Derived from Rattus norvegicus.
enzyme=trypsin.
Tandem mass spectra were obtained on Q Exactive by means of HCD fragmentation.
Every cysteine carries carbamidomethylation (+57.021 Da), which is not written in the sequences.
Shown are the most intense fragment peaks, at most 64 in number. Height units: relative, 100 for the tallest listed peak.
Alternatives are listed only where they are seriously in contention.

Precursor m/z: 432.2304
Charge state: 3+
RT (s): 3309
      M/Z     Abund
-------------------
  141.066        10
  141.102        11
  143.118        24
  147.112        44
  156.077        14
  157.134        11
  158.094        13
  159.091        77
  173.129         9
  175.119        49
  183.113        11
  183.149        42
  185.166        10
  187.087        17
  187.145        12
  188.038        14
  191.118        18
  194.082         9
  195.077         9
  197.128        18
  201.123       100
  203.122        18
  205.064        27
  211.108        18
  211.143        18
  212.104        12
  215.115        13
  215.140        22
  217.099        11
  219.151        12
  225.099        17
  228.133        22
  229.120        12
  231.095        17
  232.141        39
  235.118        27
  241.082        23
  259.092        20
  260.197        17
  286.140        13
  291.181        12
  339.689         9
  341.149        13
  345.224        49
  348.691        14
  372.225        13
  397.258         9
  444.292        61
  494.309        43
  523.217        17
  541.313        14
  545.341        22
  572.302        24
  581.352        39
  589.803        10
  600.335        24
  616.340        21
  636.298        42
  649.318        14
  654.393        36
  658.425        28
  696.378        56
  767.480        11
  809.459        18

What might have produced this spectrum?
{"VQEEIDHVIGR": "99%"}

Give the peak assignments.
175.119 y1
232.141 y2
345.224 y3
444.292 y4
581.352 y5
291.181 y5 2+
696.378 y6
348.691 y6 2+
809.459 y7
228.133 b2
158.094 y1-NH3
215.115 y2-NH3
339.689 y6-H2O 2+
211.108 b2-NH3

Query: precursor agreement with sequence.
Calculation gives m/z 432.2298, hence an error of +1.3 ppm.

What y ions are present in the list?
y1, y2, y3, y4, y5, y6 and y7.

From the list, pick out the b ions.
b2.

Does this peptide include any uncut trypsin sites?
The peptide contains none.